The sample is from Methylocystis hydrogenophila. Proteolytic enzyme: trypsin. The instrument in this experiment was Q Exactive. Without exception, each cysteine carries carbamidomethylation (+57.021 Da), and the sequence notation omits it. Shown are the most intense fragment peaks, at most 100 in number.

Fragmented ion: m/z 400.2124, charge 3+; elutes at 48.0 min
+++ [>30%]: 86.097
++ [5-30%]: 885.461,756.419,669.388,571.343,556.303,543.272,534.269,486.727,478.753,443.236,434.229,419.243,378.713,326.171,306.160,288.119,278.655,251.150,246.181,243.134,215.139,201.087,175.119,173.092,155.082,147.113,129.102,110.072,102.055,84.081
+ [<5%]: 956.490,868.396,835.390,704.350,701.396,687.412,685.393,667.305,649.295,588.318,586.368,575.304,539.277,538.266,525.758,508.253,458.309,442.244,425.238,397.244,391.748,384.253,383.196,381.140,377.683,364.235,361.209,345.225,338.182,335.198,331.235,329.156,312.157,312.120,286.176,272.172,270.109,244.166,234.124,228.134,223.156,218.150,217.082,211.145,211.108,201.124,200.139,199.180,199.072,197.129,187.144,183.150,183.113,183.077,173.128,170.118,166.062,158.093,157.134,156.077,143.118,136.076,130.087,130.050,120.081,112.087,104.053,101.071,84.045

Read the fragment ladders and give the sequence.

The 3+ precursor at m/z 400.2124 corresponds to a neutral mass of 1197.615 Da.

y-ion series, C-terminus onward, starting at 19.018 (water plus a proton):
y1 175.119: +156.101 = R
y2 306.160: +131.041 = M
y3 419.243: +113.083 = L/I
y4 556.303: +137.060 = H
y5 669.388: +113.085 = L/I
y6 756.419: +87.031 = S
y7 885.461: +129.042 = E
y8 956.490: +71.029 = A
Between the last y ion and the whole peptide (MH+): 242.13 = a mass that would fit E + L/I, or K + N

Putting the steps together: (242.13 Da)AESLHLMR. This is not a full sequence. Leu and Ile weigh the same, so both are written L.

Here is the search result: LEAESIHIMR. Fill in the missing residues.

242.13 Da is LE, whose residues add up to 242.127.
The whole peptide comes to 1197.618 Da, against 1197.615 measured.

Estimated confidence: 99%
Annotation:
y1 175.119
y2 306.160
y3 419.243
y4 556.303
y4^2+ 278.655
y5 669.388
y5^2+ 335.198
y6 756.419
y6^2+ 378.713
y7 885.461
y7^2+ 443.236
y8 956.490
y8^2+ 478.753
y9^2+ 543.272
b2 243.134
y1-NH3 158.093
y4-NH3 539.277
y7-H2O^2+ 434.229
y9-H2O^2+ 534.269
a2 215.139
a3 286.176
EA-CO internal 173.092
SI-CO internal 173.128
EA-H2O internal 183.077
SI-H2O internal 183.113
ES-H2O internal 199.072
EA internal 201.087
SI internal 201.124
ES internal 217.082
IH-CO internal 223.156
IH internal 251.150
AES-H2O internal 270.109
AES internal 288.119
SIH internal 338.182
E-H2O immonium 84.045
L/I immonium 86.097
E immonium 102.055
M immonium 104.053
H immonium 110.072
R-NH3 immonium 112.087
Probably mixed in: LLHMEDELAK, charge 3, m/z 400.21; its peaks: y1 147.113, y2 218.150, y3 331.235, b3 364.235, y5 575.304, y6 704.350, y7 835.390